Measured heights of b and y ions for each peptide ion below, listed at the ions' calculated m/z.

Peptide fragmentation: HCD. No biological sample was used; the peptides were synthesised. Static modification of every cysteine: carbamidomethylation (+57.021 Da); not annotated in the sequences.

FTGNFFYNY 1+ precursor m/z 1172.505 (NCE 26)
249.12 12 b2
296.12 32 y2
306.14 3 b3
420.19 60 b4
459.19 22 y3
567.26 100 b5
606.26 23 y4
714.32 62 b6
753.32 10 y5
867.37 2 y6
877.39 36 b7
924.39 4 y7
991.43 23 b8
1025.44 2 y8

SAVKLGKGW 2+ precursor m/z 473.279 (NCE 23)
159.08 47 b2
205.10 24 y1
258.14 30 b3
262.12 46 y2
342.72 1 b7++
344.71 25 y6++
371.23 4 b8++
386.24 12 b4
390.21 6 y3
394.24 100 y7++
429.76 23 y8++
447.24 53 y4
499.32 36 b5
556.35 8 b6
560.32 79 y5
684.44 29 b7
688.41 76 y6
741.46 18 b8
787.48 39 y7
858.52 1 y8

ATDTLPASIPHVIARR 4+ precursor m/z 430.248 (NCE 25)
173.09 10 b2
175.12 2 y1
283.51 6 y7+++
288.12 1 b3
376.24 2 y6++
389.17 6 b4
406.25 69 y11+++
424.76 38 y7++
443.94 5 y12+++
481.31 3 y8++
502.25 5 b5
515.34 1 y4
524.82 25 y9++
560.34 22 y10++
608.87 100 y11++
665.41 5 y12++
715.93 2 y13++

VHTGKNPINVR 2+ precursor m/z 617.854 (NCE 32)
175.12 11 y1
237.13 90 b2
274.19 1 y2
338.18 19 b3
388.23 3 y3
395.20 2 b4
424.24 2 b8++
499.79 12 y9++
523.30 4 b5
568.32 37 y10++
598.37 24 y5
637.34 3 b6
712.41 25 y6
840.51 7 y7
897.53 42 y8
998.57 100 y9